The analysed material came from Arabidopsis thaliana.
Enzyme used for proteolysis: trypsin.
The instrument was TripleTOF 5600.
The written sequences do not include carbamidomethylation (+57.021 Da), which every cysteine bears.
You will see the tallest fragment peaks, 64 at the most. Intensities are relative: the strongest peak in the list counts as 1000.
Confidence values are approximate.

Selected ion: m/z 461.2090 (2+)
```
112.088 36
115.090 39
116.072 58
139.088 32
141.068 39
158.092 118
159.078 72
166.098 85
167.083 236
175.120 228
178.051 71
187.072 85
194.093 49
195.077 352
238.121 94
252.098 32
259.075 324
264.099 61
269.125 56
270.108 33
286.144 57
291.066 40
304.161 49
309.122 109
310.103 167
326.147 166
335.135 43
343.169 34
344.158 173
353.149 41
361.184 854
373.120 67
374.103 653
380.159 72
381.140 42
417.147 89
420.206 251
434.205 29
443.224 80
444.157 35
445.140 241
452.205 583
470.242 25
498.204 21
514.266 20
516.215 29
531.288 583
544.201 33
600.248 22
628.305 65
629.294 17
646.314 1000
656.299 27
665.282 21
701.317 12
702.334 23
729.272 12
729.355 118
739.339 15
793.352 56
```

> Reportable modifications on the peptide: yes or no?
Yes, the peptide has oxidation on M2.

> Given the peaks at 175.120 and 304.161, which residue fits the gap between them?
The gap comes to 129.041. The residue that fits is glutamate (E), residue mass 129.043.

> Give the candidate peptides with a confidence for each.
QM[+15.9949]DAVGER, very strong

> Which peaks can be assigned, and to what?
y6 (646.31), y3 (361.18), b3-NH3 (374.10), precursor-H2O^2+ (452.21), y5 (531.29), b2-NH3 (259.08), b4-NH3 (445.14), y1 (175.12), y3-NH3 (344.16), y1-NH3 (158.09), y7-CH4SO (729.36), DA internal (187.07), y4-NH3 (443.22), DA-CO internal (159.08), b3-H2O (373.12), y6-H2O (628.31), y7 (793.35), y2 (304.16), R-NH3 immonium (112.09), b4-H2O (444.16), y3-H2O (343.17), b5-NH3 (544.20), b6-H2O (600.25), y5-NH3 (514.27), y6-NH3 (629.29)

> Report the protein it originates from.
Enhancer of mRNA-decapping protein 4 (VCS, Q9LTT8), residues 700 to 707 (other genes whose proteins hold it: 3).

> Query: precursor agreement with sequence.
The error is +1.4 ppm, given a calculated m/z of 461.2084.